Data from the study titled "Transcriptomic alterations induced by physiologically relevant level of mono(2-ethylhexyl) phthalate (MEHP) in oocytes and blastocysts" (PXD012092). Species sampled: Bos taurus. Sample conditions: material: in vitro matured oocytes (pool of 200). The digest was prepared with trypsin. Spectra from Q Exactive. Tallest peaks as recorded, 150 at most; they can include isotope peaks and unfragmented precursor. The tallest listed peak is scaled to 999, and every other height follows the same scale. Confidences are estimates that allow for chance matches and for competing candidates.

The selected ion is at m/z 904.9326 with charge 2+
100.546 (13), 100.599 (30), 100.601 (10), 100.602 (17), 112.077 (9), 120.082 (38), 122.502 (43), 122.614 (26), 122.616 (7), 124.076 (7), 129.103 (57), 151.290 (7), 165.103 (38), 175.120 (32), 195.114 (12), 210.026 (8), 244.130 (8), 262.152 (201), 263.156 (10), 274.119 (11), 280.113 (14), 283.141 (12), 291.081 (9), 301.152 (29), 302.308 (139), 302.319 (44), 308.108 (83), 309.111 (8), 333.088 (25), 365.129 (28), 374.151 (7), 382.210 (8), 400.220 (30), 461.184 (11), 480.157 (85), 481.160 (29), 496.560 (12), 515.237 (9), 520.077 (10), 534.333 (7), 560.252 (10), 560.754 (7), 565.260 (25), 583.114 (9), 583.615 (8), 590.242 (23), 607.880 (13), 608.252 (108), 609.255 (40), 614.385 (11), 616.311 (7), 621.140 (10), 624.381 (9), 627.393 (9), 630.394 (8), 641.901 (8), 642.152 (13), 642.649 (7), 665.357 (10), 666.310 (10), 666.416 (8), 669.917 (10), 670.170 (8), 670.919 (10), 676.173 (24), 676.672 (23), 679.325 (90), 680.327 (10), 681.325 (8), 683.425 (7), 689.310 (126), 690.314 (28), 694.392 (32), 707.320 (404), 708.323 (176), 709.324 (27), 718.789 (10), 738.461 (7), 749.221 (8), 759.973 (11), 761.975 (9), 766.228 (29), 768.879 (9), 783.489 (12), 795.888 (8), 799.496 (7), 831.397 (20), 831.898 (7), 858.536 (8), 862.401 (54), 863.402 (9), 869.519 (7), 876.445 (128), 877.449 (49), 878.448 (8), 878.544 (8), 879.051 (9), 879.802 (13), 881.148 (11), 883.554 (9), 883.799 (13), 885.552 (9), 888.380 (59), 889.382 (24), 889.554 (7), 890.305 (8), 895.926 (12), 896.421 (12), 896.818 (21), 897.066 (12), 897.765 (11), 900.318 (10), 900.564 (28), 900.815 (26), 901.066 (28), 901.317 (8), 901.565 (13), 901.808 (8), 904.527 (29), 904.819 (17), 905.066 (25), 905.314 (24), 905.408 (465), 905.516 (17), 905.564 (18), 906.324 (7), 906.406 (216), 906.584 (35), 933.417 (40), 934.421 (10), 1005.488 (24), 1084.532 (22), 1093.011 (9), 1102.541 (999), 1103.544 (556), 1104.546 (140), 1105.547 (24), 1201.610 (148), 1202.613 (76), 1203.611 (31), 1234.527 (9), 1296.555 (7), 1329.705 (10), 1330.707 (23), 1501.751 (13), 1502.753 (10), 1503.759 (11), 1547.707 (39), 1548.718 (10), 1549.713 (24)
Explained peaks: y1+ +R at 175.120, y2+ +S at 262.152, y5+ +STD at 565.260, y6+ +T at 666.310, y8+ +PL at 876.445, y9+ +E at 1005.488, y10+ +P at 1102.541, y11+ +V at 1201.610, y12+ +K at 1329.705, y12++ at 665.357, y14+ +GD at 1501.751, y15++ +C(cam) at 831.397, b2+ +FC(cam) at 308.108, b3+ +G at 365.129, b4+ +D at 480.157, b5+ +K at 608.252, b6+ +V at 707.320, b8+ +PE at 933.417, b14+ at 1547.707, y10-H2O+ at 1084.532, b5-H2O+ at 590.242, b6-H2O+ at 689.310, a2+ at 280.113, a6+ at 679.325, parent-H2O++ at 895.926, DK internal at 244.130, GDK internal at 301.152, C(cam)GD internal at 333.088, GDKV internal at 400.220, C(cam)GDK internal at 461.184, immonium F at 120.082, y2+ M+1 at 263.156, b2+ M+1 at 309.111, b4+ M+1 at 481.160, b5+ M+1 at 609.255, a6+ M+1 at 680.327, a6+ M+2 at 681.325, b6-H2O+ M+1 at 690.314, b6+ M+1 at 708.323, b6+ M+2 at 709.324, y15++ M+1 at 831.898, y8+ M+1 at 877.449, y8+ M+2 at 878.448, parent-H2O++ M+1 at 896.421, b8+ M+1 at 934.421, y10+ M+1 at 1103.544, y10+ M+2 at 1104.546, y10+ M+3 at 1105.547, y11+ M+1 at 1202.613, y11+ M+2 at 1203.611, y14+ M+1 at 1502.753, y14+ M+2 at 1503.759, b14+ M+1 at 1548.718
ID: FC(cam)GDKVPEPLTSTDSR (confident, 99%)
Formula: C76H121N21O28S
Calculated mass: 1807.8411 Da
Bond coverage: 12 of 15
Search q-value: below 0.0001
Stretches of unproven order: P9-L10, S12-D14